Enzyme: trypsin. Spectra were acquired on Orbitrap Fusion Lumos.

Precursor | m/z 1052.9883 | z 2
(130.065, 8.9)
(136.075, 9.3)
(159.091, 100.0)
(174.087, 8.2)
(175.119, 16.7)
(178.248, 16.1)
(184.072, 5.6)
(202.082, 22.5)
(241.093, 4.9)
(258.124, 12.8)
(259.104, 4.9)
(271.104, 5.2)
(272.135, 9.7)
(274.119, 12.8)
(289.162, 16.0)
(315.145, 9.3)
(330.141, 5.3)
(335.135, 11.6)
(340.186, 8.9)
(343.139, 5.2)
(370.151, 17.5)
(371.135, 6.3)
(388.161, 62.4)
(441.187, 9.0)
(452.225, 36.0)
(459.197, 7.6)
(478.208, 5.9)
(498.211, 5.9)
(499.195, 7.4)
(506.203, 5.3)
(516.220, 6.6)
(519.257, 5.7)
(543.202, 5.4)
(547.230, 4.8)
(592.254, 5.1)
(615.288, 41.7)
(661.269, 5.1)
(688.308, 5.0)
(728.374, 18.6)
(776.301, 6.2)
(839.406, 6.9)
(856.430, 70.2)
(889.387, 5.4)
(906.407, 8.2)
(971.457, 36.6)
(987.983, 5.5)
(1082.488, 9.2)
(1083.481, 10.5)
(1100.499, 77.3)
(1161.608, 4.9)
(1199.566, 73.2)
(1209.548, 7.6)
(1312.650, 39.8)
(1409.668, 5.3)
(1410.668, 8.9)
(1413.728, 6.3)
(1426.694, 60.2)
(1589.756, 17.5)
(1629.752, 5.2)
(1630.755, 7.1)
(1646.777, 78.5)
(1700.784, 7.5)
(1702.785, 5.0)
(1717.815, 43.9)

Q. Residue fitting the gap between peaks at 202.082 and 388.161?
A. The match is tryptophan (W): gap 186.079, residue mass 186.079.

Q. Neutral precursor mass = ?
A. 2103.962 Da, where the mass equals 2 times (m/z − 1.00728).

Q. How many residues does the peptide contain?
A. Number of residues: 17.

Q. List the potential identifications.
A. NSWAGYNLVEDQLYYNR [0.99]

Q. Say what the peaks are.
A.
- immonium W, 159.09
- y13, 1646.78
- y8, 1100.50
- y9, 1199.57
- y6, 856.43
- b3, 388.16
- y11, 1426.69
- y14, 1717.82
- y4, 615.29
- y10, 1312.65
- y7, 971.46
- y3, 452.23
- b2, 202.08
- y5, 728.37
- y12, 1589.76
- b3-18, 370.15
- y1, 175.12
- y2, 289.16
- int(SW), 274.12
- int(WA), 258.12
- int(GYN), 335.14
- y8-17, 1083.48
- y2-17, 272.14
- int(WAG), 315.15
- immonium Y, 136.08
- y8-18, 1082.49
- b4-18, 441.19
- y11-17 iso1, 1410.67
- a2, 174.09
- b8, 906.41
- b4, 459.20
- y14-17, 1700.78
- b5-17, 499.20
- y13-17 iso1, 1630.76
- y6-17, 839.41
- b5, 516.22
- b3-17, 371.14
- b7-17, 776.30
- b5-18, 498.21
- int(WAGY), 478.21
- b2-18, 184.07
- b8-17, 889.39
- y11-17, 1409.67
- y13-17, 1629.75
- b6-18, 661.27

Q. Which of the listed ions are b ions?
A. b2, b3, b4, b5 and b8.